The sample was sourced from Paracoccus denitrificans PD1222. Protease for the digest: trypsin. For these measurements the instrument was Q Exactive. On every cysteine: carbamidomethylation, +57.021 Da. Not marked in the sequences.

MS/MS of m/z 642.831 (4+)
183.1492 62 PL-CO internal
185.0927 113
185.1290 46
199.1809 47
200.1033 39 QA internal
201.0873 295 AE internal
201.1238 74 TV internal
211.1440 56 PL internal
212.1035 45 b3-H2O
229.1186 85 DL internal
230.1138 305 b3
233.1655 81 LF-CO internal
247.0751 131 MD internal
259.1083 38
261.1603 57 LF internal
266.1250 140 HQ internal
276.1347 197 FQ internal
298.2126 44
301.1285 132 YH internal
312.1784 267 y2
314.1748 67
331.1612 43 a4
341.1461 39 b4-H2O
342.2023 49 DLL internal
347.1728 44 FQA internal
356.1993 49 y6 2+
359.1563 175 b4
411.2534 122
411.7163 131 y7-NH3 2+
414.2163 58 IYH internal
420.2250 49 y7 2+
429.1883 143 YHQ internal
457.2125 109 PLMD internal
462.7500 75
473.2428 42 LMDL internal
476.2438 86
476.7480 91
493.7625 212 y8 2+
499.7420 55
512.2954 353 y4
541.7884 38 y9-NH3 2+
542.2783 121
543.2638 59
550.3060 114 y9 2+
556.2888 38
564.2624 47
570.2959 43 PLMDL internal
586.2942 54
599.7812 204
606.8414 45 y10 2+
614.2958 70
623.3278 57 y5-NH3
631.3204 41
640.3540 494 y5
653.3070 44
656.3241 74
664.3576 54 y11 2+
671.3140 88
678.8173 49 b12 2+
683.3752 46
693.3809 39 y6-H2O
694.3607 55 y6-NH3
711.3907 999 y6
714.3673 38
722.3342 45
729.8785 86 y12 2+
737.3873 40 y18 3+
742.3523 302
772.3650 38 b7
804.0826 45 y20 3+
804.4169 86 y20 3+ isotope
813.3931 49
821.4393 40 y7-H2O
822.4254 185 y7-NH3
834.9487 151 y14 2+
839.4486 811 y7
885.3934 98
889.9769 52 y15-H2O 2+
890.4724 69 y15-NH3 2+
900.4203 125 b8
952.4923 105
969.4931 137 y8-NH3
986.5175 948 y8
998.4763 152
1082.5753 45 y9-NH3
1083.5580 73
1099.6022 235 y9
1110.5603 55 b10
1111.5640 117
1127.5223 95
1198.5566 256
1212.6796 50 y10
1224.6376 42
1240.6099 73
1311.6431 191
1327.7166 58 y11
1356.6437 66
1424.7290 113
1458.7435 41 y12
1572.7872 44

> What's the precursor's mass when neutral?
First m/z − 1.00728, then × 4: 2567.295 Da.

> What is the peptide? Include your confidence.
SAAEIYHQPLMDLLFQAQTVHR
Match probability: 0.99

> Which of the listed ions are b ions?
b3, b4, b7, b8, b10 and b12.

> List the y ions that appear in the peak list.
y2, y4, y5, y6, y7, y8, y9, y10, y11, y12, y14, y18 and y20.